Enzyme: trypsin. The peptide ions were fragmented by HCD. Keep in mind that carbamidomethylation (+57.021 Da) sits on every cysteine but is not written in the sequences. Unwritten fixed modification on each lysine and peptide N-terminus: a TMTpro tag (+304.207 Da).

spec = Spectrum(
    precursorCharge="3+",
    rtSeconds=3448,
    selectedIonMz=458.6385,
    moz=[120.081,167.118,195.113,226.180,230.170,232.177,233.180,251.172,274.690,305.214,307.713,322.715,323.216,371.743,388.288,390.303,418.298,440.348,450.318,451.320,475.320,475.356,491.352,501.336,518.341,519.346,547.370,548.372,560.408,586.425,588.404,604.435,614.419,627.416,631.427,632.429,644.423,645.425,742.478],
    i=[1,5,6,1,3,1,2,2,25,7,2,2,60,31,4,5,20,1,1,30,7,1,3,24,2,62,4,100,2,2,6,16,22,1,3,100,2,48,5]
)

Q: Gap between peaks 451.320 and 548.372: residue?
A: Measured gap 97.052 versus residue mass 97.053: a match to proline (P).

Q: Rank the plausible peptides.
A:
- LTLPPPK (confident)

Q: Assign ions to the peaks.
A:
  632.429 b3
  548.372 y2
  519.346 b2
  323.216 y3(2+)
  645.425 y3
  371.743 y4(2+)
  451.320 y1
  274.690 y2(2+)
  501.336 b2-H2O
  614.419 b3-H2O
  418.298 b1
  604.435 a3
  305.214 intact tag
  195.113 int. PP
  742.478 y4
  167.118 int. PP-CO
  390.303 a1
  491.352 a2
  627.416 y3-H2O